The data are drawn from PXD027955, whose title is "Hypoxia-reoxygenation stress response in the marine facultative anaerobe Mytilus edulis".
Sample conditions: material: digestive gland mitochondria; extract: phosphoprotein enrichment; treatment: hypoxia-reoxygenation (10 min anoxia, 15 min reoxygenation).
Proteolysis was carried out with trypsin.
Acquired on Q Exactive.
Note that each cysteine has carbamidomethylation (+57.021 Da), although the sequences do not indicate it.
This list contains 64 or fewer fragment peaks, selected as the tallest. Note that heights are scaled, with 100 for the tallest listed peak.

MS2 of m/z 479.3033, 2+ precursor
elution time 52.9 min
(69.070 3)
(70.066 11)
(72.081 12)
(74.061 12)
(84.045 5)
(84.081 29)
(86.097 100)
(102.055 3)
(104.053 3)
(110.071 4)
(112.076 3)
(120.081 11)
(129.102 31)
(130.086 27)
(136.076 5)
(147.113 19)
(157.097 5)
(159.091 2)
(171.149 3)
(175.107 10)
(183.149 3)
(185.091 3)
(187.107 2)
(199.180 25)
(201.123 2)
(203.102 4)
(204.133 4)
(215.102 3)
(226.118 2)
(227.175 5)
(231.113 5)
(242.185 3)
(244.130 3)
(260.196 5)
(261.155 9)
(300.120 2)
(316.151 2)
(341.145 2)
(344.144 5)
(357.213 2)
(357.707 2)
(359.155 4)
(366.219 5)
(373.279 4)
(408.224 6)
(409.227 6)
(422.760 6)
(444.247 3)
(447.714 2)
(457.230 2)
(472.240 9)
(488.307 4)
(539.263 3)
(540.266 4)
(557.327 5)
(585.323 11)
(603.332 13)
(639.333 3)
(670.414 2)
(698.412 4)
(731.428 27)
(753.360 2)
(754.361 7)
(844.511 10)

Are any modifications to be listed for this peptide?
No, nothing to report.

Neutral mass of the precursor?
In daltons, 956.592, from (m/z − 1.00728) × 2.

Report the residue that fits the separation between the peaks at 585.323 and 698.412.
The spacing of 113.089 matches leucine or isoleucine (L/I), whose residue mass is 113.084.

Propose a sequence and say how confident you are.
{"ILKDDILK": "very high, 99%"}

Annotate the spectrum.
immonium L/I 86.097
y1-H2O 129.102
immonium K-NH3 84.081
y1-NH3 130.086
y6 731.428
a2 199.180
y1 147.113
y5 603.332
b5 585.323
y7 844.511
int. LKDD 472.240
y7++ 422.760
int. DDI 344.144
y2 260.196
b2 227.175
y6++ 366.219
a5 557.327
y3 373.279
b6 698.412
int. KDD 359.155
y4 488.307
y2-H2O 242.185
int. KD 244.130
y6-NH3++ 357.707
a6 670.414
int. DDIL 457.230
y6-H2O++ 357.213
Likely interfering peptide: TTDVMFGGK/2 at m/z 478.23, with b2 203.102, y2 204.133, y3 261.155, y4 408.224, y5 539.263, y7 753.360